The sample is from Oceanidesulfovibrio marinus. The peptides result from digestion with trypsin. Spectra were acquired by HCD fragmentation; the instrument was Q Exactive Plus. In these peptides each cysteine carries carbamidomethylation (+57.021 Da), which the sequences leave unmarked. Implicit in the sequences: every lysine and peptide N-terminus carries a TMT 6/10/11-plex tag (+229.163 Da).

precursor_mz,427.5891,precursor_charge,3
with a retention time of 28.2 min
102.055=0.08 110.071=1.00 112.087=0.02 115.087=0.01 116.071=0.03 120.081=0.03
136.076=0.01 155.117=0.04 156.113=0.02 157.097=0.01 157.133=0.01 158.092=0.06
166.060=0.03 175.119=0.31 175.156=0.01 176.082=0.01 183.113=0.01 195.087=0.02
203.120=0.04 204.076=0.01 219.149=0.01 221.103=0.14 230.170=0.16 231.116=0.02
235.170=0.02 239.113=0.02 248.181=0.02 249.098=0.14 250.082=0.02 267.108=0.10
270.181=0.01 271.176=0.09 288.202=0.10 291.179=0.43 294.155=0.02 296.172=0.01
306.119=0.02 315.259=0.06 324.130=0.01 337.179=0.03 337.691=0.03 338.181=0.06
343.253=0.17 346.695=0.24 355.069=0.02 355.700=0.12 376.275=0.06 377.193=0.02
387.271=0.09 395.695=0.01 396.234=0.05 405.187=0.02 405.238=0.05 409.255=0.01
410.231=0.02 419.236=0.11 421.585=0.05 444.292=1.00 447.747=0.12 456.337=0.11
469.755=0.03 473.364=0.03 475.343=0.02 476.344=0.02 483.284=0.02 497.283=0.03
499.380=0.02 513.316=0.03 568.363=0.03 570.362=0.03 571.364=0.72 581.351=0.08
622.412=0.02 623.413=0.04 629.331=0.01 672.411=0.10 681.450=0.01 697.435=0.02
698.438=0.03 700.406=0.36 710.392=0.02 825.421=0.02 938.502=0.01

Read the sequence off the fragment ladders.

The precursor, m/z 427.5891 with charge state 3+, has neutral mass 1279.745 Da.

y series, read from the C-terminus, beginning at water plus a proton (19.018):
y1 175.119: +156.101 = R
y2 288.202: +113.083 = L/I
y3 387.271: +99.069 = V
y4 444.292: +57.021 = G
y5 581.351: +137.059 = H
y6 710.392: +129.041 = E
y7 825.421: +115.029 = D
y8 938.502: +113.081 = L/I
Delta (MH+ - last y): 342.25 = L/I with the terminal +229.16

b series, reading in from the N-terminus, initial value a proton (1.007):
b1 343.253: +342.246 = L/I with the terminal +229.16
b2 456.337: +113.084 = L/I
b3 571.364: +115.027 = D
b4 700.406: +129.042 = E

Matched peptide: LLDEHGVIR. Calculated mass: 1279.745 Da. Note that the steps do not separate L from I.

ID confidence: 99%
Peak annotations: Imm-E = 102.055 | Imm-H = 110.071 | Imm-R-NH3 = 112.087 | int(GV) = 157.097 | y_1-NH3 = 158.092 | y_1 = 175.119 | int(HG) = 195.087 | tag ion = 230.170 | int(EH-CO) = 239.113 | int(EH-H2O) = 249.098 | int(EH) = 267.108 | int(GVI) = 270.181 | y_2-NH3 = 271.176 | y_2 = 288.202 | y_5 2+ = 291.179 | int(HGV) = 294.155 | int(EHG-H2O) = 306.119 | a_1 = 315.259 | int(EHG) = 324.130 | b_1 = 343.253 | y_6-H2O 2+ = 346.695 | y_6 2+ = 355.700 | y_3 = 387.271 | b_5-H2O 2+ = 410.231 | b_5 2+ = 419.236 | precursor-H2O 3+ = 421.585 | y_4 = 444.292 | b_6 2+ = 447.747 | b_2 = 456.337 | y_8 2+ = 469.755 | b_7 2+ = 497.283 | b_3 = 571.364 | y_5 = 581.351 | a_4 = 672.411 | b_4 = 700.406 | y_6 = 710.392 | y_7 = 825.421 | y_8 = 938.502